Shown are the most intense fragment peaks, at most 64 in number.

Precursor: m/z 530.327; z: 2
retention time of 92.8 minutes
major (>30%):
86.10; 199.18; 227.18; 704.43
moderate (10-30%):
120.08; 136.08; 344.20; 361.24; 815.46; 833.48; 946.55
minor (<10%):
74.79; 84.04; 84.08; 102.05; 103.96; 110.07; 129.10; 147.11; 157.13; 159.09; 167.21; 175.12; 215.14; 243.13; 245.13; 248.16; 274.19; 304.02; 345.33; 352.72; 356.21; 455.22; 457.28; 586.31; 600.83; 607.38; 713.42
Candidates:
* ILEPFVLTK - 99%
Modified residues: none
Elemental formula: C52H86N10O13
Theoretical neutral mass: 1058.6376 Da
Bonds covered: 7 of 8
Observed mass: 1058.639 Da
Peak identities:
86.10 → Imm-L/I
199.18 → a2
704.43 → y6
227.18 → b2
833.48 → y7
815.46 → y7-18
344.20 → int(PFV)
946.55 → y8
120.08 → Imm-F
361.24 → y3
129.10 → y1-18
147.11 → y1
84.08 → Imm-K-17
352.72 → y6^2+
84.04 → Imm-E-18
248.16 → y2
102.05 → Imm-E
356.21 → b3
243.13 → int(LE)
215.14 → int(LT)
457.28 → int(PFVL)
607.38 → y5
245.13 → int(PF)

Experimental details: Sample conditions: organism: Loripes orbiculatus with symbionts (Candidatus Thiodiazotropha taylori, Shewanella sp.); material: gill tissue; setting: intertidal seagrass sediment. The protease here was trypsin. Run on Q Exactive HF, fragmented with HCD.